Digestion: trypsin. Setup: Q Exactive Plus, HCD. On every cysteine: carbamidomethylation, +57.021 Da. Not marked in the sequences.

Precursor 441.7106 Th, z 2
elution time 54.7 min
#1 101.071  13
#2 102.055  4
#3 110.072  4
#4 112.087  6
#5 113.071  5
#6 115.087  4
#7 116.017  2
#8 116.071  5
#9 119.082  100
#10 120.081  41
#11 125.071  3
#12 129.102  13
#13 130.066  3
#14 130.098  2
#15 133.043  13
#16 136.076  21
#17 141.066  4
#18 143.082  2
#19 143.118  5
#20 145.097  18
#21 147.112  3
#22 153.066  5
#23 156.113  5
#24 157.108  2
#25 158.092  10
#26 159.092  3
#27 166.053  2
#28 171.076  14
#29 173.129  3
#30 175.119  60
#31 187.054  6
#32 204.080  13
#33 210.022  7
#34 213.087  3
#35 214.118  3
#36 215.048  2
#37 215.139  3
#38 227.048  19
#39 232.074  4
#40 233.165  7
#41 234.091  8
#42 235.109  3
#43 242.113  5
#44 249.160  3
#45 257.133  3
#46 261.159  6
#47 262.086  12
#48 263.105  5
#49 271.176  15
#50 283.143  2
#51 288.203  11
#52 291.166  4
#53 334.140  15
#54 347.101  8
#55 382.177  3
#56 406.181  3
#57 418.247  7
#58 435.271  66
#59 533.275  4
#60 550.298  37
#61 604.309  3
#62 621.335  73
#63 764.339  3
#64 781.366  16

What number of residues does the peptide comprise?
The peptide is 7 residues long.

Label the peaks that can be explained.
175.119 is y1 +R | 288.203 is y2 +L | 435.271 is y3 +F | 550.298 is y4 +D | 621.335 is y5 +A | 781.366 is y6 +C | 262.086 is b2 +TC | 157.108 is y1-18 | 158.092 is y1-17 | 271.176 is y2-17 | 418.247 is y3-17 | 533.275 is y4-17 | 604.309 is y5-17 | 764.339 is y6-17 | 382.177 is y6-18^2+ | 234.091 is a2 | 204.080 is int(CA-28) | 232.074 is int(CA) | 233.165 is int(FL-28) | 235.109 is int(DF-28) | 261.159 is int(FL) | 263.105 is int(DF) | 334.140 is int(ADF) | 347.101 is int(CAD) | 112.087 is imm. R-17 | 120.081 is imm. F | 133.043 is imm. C(cam)

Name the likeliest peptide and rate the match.
1) TCADFLR 0.99

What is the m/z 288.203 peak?
Peak at m/z 288.203, assigned y2: the last 2 residues (LR), charge 1+.

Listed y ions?
y1, y2, y3, y4, y5 and y6.